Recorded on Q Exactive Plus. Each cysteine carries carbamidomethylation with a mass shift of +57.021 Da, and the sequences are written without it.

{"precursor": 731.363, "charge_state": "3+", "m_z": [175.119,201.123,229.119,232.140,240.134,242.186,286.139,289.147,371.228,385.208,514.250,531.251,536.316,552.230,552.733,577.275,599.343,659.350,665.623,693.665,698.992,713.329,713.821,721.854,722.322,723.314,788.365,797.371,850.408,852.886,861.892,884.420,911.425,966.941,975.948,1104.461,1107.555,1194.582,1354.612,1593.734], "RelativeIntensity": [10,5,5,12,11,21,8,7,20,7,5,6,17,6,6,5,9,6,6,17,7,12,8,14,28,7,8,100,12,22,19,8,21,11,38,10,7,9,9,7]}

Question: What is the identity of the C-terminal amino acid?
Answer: Residue: lysine (K).

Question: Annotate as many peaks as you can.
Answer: 850.408 = y7 | 1107.555 = y10 | 1194.582 = y11 | 1354.612 = y12 | 713.329 = y13^2 | 1593.734 = y15 | 797.371 = y15^2 | 861.892 = y16^2 | 911.425 = y17^2 | 975.948 = y18^2 | 693.665 = y19^3 | 242.186 = b2 | 371.228 = b3 | 599.343 = b5 | 788.365 = y15-H2O^2 | 852.886 = y16-H2O^2 | 966.941 = y18-H2O^2 | 201.123 = int. TV | 229.119 = int. EV | 240.134 = int. PAA | 713.821 = y13^2 iso1

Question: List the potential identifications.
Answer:
1. LKEVEPAACSGTVKGEQCTK 99%